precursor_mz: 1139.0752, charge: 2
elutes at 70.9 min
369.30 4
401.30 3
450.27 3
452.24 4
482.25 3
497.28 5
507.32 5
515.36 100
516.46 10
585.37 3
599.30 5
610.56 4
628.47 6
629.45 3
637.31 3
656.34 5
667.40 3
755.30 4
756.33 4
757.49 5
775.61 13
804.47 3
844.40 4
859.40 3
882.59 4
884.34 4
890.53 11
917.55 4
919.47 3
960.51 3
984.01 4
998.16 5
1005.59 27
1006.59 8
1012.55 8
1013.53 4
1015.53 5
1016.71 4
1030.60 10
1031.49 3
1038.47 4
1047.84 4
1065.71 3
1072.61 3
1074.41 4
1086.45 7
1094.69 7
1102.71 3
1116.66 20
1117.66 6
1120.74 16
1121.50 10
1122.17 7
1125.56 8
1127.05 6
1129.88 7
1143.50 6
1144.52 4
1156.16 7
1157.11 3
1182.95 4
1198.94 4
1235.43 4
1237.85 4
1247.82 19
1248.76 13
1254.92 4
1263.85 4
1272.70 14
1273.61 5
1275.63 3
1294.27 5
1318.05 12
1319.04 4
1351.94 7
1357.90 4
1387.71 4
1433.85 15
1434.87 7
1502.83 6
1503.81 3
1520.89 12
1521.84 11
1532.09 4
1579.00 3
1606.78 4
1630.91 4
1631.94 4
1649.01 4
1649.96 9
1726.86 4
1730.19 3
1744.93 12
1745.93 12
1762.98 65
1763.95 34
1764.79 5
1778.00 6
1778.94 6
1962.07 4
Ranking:
#1 ASELVEQSWIEN[Deamidated]DFIPTVAK | high
Mods: deamidation on N12 | Mass error: +6.4 ppm | Measured neutral mass: 2276.136 Da
Labelled peaks: 515.36: y5; 628.47: y6; 775.61: y7; 890.53: y8; 1005.59: y9; 1247.82: y11; 1433.85: y12; 1520.89: y13; 1649.01: y14; 1778.00: y15; 401.30: b4; 629.45: b6; 757.49: b7; 1030.60: b9; 1272.70: b11; 1387.71: b12; 1649.96: b14; 1762.98: b15; 610.56: y6-H2O; 1116.66: y10-H2O; 1630.91: y14-H2O; 1012.55: b9-H2O; 1125.56: b10-H2O; 1744.93: b15-H2O; 516.46: y5+i; 1006.59: y9+i; 1031.49: b9+i; 1248.76: y11+i; 1273.61: b11+i; 1434.87: y12+i; 1521.84: y13+i; 1763.95: b15+i; 1778.94: y15+i

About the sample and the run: In terms of species, the sample is from Cutibacterium granulosum DSM 20700. Protease: trypsin. The fragmentation method was CID, and the measurements were made on Orbitrap Fusion Lumos. Fragment m/z values are accurate only to about 0.5.